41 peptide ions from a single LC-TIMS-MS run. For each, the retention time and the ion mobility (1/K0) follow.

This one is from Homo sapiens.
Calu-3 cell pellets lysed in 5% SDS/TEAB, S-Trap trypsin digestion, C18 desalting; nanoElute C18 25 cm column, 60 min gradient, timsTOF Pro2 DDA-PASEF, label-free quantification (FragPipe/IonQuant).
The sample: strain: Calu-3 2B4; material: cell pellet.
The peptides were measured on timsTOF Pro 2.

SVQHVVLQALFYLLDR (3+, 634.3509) RT 56.6 min; 1/K0 = 0.893
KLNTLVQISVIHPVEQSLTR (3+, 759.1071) RT 40.1 min; 1/K0 = 1.023
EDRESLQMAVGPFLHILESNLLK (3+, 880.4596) RT 55.3 min; 1/K0 = 0.991
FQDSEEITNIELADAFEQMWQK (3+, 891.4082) RT 54.3 min; 1/K0 = 1.092
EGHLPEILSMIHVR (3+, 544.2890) RT 42.5 min; 1/K0 = 0.852
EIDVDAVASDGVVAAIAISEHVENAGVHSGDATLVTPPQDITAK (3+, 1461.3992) RT 54.0 min; 1/K0 = 1.490
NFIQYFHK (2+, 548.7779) RT 29.7 min; 1/K0 = 0.870
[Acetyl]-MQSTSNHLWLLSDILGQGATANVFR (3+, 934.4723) RT 56.9 min; 1/K0 = 1.175
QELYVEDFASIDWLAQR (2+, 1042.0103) RT 52.6 min; 1/K0 = 1.199
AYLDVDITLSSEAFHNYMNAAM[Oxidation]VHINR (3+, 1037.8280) RT 49.4 min; 1/K0 = 1.225
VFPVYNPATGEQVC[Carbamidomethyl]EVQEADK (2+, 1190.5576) RT 39.1 min; 1/K0 = 1.235
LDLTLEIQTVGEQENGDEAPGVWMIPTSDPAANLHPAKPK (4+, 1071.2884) RT 49.9 min; 1/K0 = 1.083
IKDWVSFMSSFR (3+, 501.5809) RT 45.6 min; 1/K0 = 0.774
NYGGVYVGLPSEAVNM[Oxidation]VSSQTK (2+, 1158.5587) RT 41.0 min; 1/K0 = 1.253
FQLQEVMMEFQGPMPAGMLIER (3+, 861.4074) RT 55.2 min; 1/K0 = 0.985
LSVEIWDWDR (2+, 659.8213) RT 47.2 min; 1/K0 = 0.931
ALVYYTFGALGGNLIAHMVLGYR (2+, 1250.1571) RT 56.4 min; 1/K0 = 1.481
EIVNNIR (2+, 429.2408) RT 17.1 min; 1/K0 = 0.800
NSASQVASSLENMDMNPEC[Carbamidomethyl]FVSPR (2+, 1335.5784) RT 46.8 min; 1/K0 = 1.363
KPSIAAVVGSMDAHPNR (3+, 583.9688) RT 27.1 min; 1/K0 = 0.897
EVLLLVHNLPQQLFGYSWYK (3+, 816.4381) RT 53.0 min; 1/K0 = 1.059
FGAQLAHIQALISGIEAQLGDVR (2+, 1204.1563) RT 55.7 min; 1/K0 = 1.329
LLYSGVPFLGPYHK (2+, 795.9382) RT 42.7 min; 1/K0 = 1.099
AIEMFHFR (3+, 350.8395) RT 33.3 min; 1/K0 = 0.726
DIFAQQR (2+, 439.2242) RT 20.8 min; 1/K0 = 0.770
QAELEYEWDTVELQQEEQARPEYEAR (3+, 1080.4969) RT 41.1 min; 1/K0 = 1.178
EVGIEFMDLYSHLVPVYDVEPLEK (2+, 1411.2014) RT 54.8 min; 1/K0 = 1.456
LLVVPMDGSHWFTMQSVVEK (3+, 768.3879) RT 49.0 min; 1/K0 = 1.023
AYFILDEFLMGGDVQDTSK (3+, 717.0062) RT 54.8 min; 1/K0 = 0.956
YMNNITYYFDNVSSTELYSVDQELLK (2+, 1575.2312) RT 55.0 min; 1/K0 = 1.467
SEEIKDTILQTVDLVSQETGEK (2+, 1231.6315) RT 49.3 min; 1/K0 = 1.295
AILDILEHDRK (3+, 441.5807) RT 32.8 min; 1/K0 = 0.741
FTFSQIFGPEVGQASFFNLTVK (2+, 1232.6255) RT 56.0 min; 1/K0 = 1.327
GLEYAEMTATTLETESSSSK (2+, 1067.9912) RT 39.7 min; 1/K0 = 1.207
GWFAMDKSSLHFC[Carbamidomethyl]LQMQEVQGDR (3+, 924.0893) RT 51.4 min; 1/K0 = 1.017
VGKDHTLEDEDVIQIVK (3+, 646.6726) RT 33.0 min; 1/K0 = 0.854
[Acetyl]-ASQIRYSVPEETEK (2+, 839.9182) RT 34.0 min; 1/K0 = 1.069
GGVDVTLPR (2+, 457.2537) RT 27.6 min; 1/K0 = 0.791
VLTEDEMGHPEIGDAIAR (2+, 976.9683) RT 34.1 min; 1/K0 = 1.194
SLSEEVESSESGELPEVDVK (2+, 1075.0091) RT 38.9 min; 1/K0 = 1.212
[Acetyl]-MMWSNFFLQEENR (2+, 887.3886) RT 57.2 min; 1/K0 = 1.138